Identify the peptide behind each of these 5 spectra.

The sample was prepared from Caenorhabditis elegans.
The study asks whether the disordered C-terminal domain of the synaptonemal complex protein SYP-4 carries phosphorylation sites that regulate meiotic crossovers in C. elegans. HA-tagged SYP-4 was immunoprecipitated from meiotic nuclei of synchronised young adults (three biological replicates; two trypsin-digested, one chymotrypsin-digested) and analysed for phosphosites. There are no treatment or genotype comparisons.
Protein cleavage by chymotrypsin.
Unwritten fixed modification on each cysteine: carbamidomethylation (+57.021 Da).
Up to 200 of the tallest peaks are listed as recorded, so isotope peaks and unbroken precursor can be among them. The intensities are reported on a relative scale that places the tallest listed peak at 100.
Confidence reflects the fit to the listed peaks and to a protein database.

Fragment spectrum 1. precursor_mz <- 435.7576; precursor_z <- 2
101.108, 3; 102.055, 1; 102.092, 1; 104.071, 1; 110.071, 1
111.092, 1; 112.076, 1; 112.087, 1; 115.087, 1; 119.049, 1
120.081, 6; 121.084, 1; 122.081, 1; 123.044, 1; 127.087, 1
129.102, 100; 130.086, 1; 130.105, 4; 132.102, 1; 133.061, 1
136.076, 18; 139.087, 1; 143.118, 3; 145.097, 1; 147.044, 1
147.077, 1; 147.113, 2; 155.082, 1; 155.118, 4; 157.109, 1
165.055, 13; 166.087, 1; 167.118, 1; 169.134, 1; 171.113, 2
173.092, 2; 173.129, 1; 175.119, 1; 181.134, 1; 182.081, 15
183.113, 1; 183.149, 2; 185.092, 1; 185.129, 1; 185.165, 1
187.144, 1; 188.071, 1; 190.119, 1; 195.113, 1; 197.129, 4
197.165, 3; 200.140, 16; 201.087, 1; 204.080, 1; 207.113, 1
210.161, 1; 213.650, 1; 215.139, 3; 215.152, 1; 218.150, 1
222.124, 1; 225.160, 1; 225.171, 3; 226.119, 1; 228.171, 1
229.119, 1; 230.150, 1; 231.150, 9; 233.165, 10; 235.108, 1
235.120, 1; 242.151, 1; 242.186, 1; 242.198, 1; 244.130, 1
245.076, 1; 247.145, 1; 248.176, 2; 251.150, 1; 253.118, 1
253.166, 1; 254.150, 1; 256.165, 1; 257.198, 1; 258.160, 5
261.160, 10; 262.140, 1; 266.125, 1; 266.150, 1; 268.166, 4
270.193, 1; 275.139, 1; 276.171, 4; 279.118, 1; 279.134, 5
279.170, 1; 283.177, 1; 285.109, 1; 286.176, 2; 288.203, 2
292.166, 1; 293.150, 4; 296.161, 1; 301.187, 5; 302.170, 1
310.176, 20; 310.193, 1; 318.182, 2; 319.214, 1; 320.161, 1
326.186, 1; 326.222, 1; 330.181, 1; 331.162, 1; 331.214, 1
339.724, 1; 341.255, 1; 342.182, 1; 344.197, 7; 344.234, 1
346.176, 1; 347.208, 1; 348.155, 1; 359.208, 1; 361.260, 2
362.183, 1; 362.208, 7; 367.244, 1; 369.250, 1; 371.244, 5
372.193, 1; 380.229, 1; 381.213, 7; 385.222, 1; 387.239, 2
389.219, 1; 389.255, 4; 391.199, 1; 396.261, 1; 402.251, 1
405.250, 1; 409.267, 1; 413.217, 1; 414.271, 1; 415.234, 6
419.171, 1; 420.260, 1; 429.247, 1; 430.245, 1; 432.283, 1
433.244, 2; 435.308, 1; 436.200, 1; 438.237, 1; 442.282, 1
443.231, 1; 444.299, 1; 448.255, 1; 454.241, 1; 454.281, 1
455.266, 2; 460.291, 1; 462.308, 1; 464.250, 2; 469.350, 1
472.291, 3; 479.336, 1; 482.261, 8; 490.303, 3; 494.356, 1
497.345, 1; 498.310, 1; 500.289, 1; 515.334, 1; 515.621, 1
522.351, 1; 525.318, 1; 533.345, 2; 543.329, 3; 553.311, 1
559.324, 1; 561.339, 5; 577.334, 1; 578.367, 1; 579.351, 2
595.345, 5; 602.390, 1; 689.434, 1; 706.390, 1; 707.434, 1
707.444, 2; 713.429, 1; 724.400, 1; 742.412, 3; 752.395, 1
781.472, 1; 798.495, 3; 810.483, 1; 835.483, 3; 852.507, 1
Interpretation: KFITAKY
Probability correct: 99%
Lower-ranked matches: n/a
Molecular formula: C43H67N9O10
Bond coverage: 6 of 6
Marked peaks: 101.11 [a1], 120.08 [immonium F], 121.08 [immonium F 13C], 136.08 [immonium Y], 182.08 [y1], 248.18 [a2], 258.16 [b2-18], 268.17 [int ITA-18], 276.17 [b2], 283.18 [int TAK-18], 286.18 [int ITA], 292.17 [y2-18], 293.15 [y2-17], 301.19 [int TAK], 310.18 [y2], 344.20 [int FIT-18], 361.26 [a3], 362.21 [int FIT], 371.24 [b3-18], 381.21 [y3], 389.26 [b3], 414.27 [int ITAK], 433.24 [int FITA], 462.31 [a4], 464.25 [y4-18], 472.29 [b4-18], 482.26 [y4], 490.30 [b4], 533.35 [a5], 543.33 [b5-18], 561.34 [b5], 577.33 [y5-18], 595.35 [y5], 689.43 [b6], 724.40 [y6-18], 742.41 [y6]

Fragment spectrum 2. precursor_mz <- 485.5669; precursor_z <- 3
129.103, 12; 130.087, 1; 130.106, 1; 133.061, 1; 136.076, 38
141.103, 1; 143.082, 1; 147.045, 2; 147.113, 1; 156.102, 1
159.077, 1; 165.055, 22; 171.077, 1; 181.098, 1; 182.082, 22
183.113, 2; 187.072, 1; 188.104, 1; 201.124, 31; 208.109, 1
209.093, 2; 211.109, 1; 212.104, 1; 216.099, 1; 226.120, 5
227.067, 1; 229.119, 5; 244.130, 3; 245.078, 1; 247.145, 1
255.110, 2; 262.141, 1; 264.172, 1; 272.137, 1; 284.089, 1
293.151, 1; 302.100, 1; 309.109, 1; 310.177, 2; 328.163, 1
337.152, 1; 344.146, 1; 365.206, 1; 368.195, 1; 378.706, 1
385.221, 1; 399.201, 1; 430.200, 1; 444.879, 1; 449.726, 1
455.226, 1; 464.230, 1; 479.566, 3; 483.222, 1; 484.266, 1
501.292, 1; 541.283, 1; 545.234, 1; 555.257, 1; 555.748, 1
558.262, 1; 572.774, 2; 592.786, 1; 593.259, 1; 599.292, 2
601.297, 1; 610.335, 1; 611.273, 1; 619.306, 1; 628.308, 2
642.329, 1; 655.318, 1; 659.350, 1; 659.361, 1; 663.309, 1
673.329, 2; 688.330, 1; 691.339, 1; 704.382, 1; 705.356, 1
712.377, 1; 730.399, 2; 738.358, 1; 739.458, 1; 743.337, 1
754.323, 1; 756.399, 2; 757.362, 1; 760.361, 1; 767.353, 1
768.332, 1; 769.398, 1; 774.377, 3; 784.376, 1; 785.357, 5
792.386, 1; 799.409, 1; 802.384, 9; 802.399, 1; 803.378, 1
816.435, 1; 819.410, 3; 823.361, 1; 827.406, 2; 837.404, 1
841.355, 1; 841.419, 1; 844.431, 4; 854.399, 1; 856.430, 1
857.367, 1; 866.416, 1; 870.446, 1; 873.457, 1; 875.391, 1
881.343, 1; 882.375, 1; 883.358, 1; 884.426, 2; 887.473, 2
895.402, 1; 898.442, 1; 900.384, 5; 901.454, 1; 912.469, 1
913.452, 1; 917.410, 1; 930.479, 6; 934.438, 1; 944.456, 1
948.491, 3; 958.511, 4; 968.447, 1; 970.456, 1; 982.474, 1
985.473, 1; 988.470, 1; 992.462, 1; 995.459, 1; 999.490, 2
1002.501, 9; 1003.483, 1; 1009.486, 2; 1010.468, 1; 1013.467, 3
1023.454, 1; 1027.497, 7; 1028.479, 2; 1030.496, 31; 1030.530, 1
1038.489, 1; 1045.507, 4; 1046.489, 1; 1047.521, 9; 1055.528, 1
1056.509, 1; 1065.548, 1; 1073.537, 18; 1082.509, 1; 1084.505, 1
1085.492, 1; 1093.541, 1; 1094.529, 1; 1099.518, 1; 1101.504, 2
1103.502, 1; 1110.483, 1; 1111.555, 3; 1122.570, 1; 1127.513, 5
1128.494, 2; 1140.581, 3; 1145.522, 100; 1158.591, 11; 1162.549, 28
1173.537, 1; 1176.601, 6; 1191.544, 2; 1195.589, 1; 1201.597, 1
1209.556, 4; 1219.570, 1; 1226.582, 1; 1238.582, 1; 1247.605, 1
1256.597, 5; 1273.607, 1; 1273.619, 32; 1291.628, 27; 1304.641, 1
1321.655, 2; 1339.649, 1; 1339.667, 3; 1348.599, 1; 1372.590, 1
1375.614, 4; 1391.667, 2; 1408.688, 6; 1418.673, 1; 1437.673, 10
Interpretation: DLDRTSRGEDKY
Probability correct: 99%
Lower-ranked matches: n/a
Molecular formula: C59H95N19O24
Bond coverage: 10 of 11
Marked peaks: 136.08 [immonium Y], 159.08 [int GE-28], 182.08 [y1], 187.07 [int GE], 201.12 [a2], 211.11 [b2-18], 227.07 [int ED-18], 229.12 [b2], 244.13 [int DK], 245.08 [int ED], 272.14 [int DR], 284.09 [int GED-18], 293.15 [y2-17], 302.10 [int GED], 310.18 [y2], 344.15 [b3], 385.22 [int LDR], 479.57 [precursor-18^3], 483.22 [b4-17], 501.29 [int RTSR], 593.26 [y5-18], 601.30 [b5], 611.27 [y5], 628.31 [b11-18^2], 688.33 [b6], 816.44 [a7], 827.41 [b7-17], 844.43 [b7], 854.40 [y7], 873.46 [a8], 884.43 [b8-17], 901.45 [b8], 1002.50 [a9], 1013.47 [b9-17], 1030.50 [b9], 1093.54 [y9-18], 1094.53 [y9-17], 1111.56 [y9], 1127.51 [b10-18], 1128.49 [b10-17], 1145.52 [b10], 1209.56 [y10-17], 1226.58 [y10], 1256.60 [b11-17], 1273.62 [b11], 1321.66 [y11-18], 1339.67 [y11]

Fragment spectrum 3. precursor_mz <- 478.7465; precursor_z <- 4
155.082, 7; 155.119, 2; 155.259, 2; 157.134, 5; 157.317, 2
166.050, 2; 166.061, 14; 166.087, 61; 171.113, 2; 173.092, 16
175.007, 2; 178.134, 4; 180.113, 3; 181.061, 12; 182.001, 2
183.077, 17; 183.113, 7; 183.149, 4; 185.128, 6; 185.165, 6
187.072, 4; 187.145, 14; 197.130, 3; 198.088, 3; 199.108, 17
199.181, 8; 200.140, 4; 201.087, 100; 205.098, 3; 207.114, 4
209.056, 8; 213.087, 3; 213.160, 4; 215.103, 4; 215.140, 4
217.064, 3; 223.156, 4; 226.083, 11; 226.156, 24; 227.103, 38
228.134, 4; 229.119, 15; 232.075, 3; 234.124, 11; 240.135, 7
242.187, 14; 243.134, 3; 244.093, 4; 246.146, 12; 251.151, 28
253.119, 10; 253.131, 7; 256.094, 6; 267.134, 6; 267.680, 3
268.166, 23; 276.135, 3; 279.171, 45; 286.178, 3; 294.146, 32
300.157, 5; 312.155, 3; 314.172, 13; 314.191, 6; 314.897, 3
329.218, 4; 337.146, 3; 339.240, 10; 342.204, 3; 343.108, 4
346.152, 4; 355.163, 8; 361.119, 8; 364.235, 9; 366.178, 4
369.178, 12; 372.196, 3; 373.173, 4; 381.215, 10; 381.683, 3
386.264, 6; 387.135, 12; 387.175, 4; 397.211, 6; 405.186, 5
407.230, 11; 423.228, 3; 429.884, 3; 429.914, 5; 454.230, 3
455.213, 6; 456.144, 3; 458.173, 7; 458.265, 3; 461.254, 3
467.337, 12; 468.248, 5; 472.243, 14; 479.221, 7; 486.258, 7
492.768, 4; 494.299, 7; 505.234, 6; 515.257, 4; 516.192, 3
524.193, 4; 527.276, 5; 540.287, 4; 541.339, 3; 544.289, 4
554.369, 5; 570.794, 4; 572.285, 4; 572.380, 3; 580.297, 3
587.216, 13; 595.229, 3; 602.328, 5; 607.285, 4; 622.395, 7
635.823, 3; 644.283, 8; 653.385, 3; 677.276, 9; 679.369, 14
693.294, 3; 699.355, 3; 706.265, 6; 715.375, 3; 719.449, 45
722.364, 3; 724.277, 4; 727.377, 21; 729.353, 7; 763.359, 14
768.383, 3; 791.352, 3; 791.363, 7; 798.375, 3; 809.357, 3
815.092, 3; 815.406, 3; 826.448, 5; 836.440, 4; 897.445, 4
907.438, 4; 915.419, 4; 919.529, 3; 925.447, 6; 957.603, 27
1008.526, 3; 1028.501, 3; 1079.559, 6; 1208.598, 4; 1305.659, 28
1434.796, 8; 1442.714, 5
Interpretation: ENLLHPECAEPKLKSF
Probability correct: 99%
Lower-ranked matches: n/a
Molecular formula: C85H134N22O26S
Bond coverage: 12 of 15
Marked peaks: 166.09 [y1], 226.08 [b2-18], 244.09 [b2], 253.12 [y2], 381.22 [y3], 494.30 [y4], 540.29 [y9^2], 622.40 [y5], 719.45 [y6], 815.41 [b7-18], 919.53 [y8], 1079.56 [y9], 1208.60 [y10], 1305.66 [y11], 1442.71 [y12]

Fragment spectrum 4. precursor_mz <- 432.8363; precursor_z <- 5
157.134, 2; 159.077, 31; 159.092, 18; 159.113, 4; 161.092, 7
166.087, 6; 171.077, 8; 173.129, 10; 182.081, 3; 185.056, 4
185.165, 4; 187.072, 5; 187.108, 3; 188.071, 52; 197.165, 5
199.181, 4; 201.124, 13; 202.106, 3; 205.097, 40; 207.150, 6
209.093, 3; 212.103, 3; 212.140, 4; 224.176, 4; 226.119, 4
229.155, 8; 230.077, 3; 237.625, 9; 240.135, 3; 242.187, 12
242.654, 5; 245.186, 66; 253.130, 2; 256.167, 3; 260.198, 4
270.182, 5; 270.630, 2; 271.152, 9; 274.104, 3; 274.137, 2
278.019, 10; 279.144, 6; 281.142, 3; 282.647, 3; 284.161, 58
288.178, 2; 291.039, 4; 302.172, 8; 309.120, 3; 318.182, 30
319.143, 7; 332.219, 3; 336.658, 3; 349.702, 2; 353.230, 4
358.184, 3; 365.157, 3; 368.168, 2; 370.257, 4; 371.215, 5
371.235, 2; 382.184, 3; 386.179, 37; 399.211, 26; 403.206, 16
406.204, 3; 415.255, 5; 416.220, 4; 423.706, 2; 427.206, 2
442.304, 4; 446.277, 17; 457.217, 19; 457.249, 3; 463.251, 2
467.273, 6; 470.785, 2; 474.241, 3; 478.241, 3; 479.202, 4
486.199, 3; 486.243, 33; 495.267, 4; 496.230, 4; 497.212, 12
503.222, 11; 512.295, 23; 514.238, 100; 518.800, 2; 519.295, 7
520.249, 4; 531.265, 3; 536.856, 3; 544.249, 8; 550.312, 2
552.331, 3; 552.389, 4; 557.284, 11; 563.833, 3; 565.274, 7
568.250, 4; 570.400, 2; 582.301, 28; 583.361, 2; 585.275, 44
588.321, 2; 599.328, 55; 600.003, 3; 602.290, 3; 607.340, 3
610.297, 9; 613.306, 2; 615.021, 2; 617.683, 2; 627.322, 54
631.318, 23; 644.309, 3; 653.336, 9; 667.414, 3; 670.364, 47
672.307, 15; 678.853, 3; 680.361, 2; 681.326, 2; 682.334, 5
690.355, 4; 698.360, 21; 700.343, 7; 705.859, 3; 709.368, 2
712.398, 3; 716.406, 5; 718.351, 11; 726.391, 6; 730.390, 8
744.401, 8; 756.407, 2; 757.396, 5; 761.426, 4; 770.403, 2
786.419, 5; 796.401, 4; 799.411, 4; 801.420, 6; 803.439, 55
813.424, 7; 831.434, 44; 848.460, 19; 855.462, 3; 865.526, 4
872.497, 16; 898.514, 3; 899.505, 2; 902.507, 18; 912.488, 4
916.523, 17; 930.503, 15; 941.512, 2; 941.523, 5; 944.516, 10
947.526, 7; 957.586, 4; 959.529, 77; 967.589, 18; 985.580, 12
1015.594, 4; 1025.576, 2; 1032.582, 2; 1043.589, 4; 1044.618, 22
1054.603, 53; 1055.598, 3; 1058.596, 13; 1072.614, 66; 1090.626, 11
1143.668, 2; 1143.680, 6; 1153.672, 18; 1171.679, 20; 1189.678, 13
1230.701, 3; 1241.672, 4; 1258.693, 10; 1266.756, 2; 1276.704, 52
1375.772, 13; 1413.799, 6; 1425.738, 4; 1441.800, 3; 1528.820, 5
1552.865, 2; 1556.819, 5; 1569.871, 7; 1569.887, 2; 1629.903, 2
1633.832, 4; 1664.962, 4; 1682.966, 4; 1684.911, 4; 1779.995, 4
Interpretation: SADNRQIVSGSRDKSIKLW
Probability correct: 99%
Lower-ranked matches: n/a
Molecular formula: C92H154N30O30
Bond coverage: 10 of 18
Marked peaks: 159.08 [b2], 159.09 [immonium W], 205.10 [y1], 274.10 [b3], 318.18 [y2], 336.66 [b6^2], 386.18 [int DNR], 399.21 [int NRQ], 442.30 [int SIKL], 446.28 [y3], 457.22 [int ADNR], 512.30 [int NRQI], 514.24 [int DNRQ], 544.25 [b5], 627.32 [b12-18^2], 644.31 [a6], 672.31 [b6], 872.50 [y7-17], 1189.68 [y10], 1258.69 [y11-18], 1276.70 [y11], 1375.77 [y12]

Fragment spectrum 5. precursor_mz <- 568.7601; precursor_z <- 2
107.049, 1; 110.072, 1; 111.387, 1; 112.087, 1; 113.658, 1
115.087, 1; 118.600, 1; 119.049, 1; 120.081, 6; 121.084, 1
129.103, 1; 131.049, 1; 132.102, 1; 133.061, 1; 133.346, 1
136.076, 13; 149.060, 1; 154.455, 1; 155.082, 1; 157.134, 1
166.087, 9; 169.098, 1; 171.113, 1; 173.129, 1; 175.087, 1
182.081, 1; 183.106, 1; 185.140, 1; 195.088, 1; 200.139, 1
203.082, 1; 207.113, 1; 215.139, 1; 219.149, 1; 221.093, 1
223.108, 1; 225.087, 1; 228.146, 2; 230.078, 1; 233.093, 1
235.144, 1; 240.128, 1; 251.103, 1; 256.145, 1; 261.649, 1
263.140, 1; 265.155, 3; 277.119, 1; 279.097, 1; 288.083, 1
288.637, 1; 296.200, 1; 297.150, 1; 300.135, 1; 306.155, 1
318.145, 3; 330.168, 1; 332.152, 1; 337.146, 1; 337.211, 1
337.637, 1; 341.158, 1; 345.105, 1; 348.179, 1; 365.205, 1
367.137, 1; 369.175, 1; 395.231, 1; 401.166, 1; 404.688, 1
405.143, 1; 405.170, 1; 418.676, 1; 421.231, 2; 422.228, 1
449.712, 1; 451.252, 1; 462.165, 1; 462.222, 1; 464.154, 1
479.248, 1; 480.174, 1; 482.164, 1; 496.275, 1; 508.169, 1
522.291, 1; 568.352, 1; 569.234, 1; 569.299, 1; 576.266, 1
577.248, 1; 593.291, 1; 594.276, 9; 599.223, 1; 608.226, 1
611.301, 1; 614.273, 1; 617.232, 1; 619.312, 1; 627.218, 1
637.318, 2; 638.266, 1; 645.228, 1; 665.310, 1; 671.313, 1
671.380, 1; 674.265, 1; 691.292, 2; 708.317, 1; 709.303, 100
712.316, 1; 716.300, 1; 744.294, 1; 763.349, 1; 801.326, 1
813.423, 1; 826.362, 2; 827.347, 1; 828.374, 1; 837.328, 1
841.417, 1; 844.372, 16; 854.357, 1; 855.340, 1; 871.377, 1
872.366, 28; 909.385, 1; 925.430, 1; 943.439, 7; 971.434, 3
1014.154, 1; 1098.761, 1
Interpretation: ARHGGDDYVF
Probability correct: 99%
Lower-ranked matches: n/a
Molecular formula: C50H69N15O16
Bond coverage: 8 of 9
Marked peaks: 110.07 [immonium H], 112.09 [immonium R-17], 120.08 [immonium F], 121.08 [immonium F 13C], 136.08 [immonium Y], 166.09 [y1], 195.09 [int HG], 228.15 [b2], 230.08 [int GGD], 235.14 [int YV-28], 240.13 [b5^2], 251.10 [int DY-28], 263.14 [int YV], 265.16 [y2], 279.10 [int DY], 288.08 [int GDD], 288.64 [b6-18^2], 337.21 [a3], 345.11 [int GGDD], 348.18 [b3-17], 365.21 [b3], 367.14 [int HGGD], 422.23 [b4], 451.25 [a5], 462.22 [b5-17], 479.25 [b5], 576.27 [b6-18], 577.25 [b6-17], 594.28 [b6], 691.29 [b7-18], 709.30 [b7], 844.37 [a8], 854.36 [b8-18], 855.34 [b8-17], 872.37 [b8], 943.44 [a9], 971.43 [b9]